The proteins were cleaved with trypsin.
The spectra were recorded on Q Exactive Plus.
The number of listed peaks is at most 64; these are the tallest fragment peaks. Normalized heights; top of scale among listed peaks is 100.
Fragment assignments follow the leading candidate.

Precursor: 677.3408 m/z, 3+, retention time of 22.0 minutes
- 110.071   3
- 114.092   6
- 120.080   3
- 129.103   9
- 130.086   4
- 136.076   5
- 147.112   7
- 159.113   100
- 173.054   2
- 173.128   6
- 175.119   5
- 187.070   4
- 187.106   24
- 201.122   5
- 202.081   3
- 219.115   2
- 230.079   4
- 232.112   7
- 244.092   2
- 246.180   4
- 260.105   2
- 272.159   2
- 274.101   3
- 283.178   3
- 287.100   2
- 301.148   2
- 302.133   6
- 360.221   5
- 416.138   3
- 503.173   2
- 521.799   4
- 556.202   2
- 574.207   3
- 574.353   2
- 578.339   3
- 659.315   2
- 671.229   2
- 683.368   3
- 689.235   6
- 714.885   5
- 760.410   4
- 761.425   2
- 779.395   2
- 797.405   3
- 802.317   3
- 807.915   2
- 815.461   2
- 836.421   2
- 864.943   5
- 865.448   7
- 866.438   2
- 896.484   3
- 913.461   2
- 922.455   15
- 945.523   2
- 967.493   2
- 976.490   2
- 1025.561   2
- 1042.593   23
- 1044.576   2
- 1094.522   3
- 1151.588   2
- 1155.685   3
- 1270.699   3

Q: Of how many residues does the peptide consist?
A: Residue count: 21.

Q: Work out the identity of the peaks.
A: y1 +K at 147.112, y2 +V at 246.180, y3 +N at 360.221, y5 +TI at 574.353, y7 +GE at 760.410, y9 +GK at 945.523, y10 +P at 1042.593, y10++ at 521.799, y11 +L at 1155.685, y11++ at 578.339, y12 +D at 1270.699, y14++ +SA at 714.885, y15++ +E at 779.395, y16++ +G at 807.915, y17++ +G at 836.421, y18++ +G at 864.943, y19++ +D at 922.455, b2 +SV at 187.106, b3 +D at 302.133, y1-H2O at 129.103, y1-NH3 at 130.086, y10-NH3 at 1025.561, y19-H2O++ at 913.461, a2 at 159.113, int(DG) at 173.054, int(GE) at 187.070, int(GGE) at 244.092, int(GES) at 274.101, int(PGK) at 283.178, y18++ M+1 at 865.448

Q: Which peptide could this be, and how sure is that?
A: SVDGGGESADLPGKGETINVK [0.99]

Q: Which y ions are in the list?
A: y1, y2, y3, y5, y7, y9, y10, y11, y12, y14, y15, y16, y17, y18 and y19.

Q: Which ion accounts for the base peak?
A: You are looking at a2 at m/z 159.113, which corresponds to the first 2 residues (SV), charge 1+, minus CO.